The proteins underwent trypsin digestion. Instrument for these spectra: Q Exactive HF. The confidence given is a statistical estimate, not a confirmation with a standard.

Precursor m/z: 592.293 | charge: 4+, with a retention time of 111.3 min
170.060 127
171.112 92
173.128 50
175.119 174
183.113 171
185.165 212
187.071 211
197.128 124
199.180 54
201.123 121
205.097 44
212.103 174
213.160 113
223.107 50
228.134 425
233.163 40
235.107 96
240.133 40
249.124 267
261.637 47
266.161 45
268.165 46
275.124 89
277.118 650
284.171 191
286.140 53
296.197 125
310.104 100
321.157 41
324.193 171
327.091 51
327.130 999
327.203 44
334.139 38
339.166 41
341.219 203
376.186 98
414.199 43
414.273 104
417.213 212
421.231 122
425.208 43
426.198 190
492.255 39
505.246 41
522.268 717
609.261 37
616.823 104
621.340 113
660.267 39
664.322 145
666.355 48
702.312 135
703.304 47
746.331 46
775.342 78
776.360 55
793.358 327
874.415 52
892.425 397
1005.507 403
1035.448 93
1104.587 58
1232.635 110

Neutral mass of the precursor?
Neutral mass: 2365.143 Da; formula: (m/z − 1.00728) × 4.

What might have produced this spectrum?
FEVPNDFGEVGAVLVENEHHK
Match probability: 0.99

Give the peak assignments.
228.134: internal VGA | 249.124: a2 | 266.161: y2-H2O | 277.118: b2 | 284.171: y2 | 286.140: internal GEV | 327.130: internal PND | 327.203: internal VGAV | 334.139: internal FGE | 341.219: internal GAVL | 376.186: b3 | 421.231: y3 | 426.198: internal VPND | 616.823: y11 2+ | 664.322: y5 | 666.355: y12 2+ | 702.312: b6 | 775.342: y6-H2O | 793.358: y6 | 874.415: y7-H2O | 892.425: y7 | 1005.507: y8 | 1035.448: b9 | 1104.587: y9 | 1232.635: y11

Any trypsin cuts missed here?
Zero missed sites.